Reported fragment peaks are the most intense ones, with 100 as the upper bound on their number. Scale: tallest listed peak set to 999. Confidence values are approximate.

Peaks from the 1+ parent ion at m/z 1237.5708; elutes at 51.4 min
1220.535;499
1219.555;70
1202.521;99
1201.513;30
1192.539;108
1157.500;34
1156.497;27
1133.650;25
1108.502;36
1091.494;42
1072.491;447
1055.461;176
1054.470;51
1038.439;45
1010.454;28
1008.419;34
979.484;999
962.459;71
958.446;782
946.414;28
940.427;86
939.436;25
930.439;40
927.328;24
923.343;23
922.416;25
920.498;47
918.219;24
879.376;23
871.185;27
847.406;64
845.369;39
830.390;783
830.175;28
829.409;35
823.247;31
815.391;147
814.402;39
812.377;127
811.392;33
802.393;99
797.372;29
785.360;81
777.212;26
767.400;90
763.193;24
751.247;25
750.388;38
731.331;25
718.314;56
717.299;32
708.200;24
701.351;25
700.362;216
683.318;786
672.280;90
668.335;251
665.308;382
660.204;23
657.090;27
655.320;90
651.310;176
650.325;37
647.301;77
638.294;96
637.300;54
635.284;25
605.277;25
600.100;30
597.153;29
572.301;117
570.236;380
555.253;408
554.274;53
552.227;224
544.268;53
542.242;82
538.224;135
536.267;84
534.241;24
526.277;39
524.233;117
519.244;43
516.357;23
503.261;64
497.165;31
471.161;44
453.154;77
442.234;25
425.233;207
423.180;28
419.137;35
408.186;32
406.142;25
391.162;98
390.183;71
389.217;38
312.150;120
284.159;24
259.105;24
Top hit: EEPDVIFQNF
Estimated confidence: near certain, 99%
PTMs: none; Chemical formula: C57H80N12O19; Precursor mass error: -2.2 ppm; Explained intensity: 73%; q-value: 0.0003; Protein match: TRAF-type zinc finger domain-containing protein 1 (TRAFD1, O14545); Position in protein: 332-341; Neutral mass: 1236.564 Da
Assignments: y3 408.186, y4 555.253, y5 668.335, y6 767.400, y8 979.484, b4 471.161, b5 570.236, b6 683.318, b7 830.390, b8 958.446, b9 1072.491, y5-17 651.310, y6-17 750.388, y8-17 962.459, y9-17 1091.494, b5-18 552.227, b6-18 665.308, b7-18 812.377, b8-18 940.427, b9-18 1054.470, b9-17 1055.461, a5 542.242, a6 655.320, a7 802.393, a8 930.439, p-18 1219.555, p-17 1220.535, int PDV 312.150, int IFQ 389.217, int PDVI 425.233, int IFQN 503.261, int PDVIF 572.301, int PDVIFQ 700.362

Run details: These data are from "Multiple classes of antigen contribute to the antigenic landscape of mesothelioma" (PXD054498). The sample was obtained from Homo sapiens. Proteolytic digestion was not part of the sample preparation. Tandem mass spectra were obtained on Bruker Daltonics timsTOF series.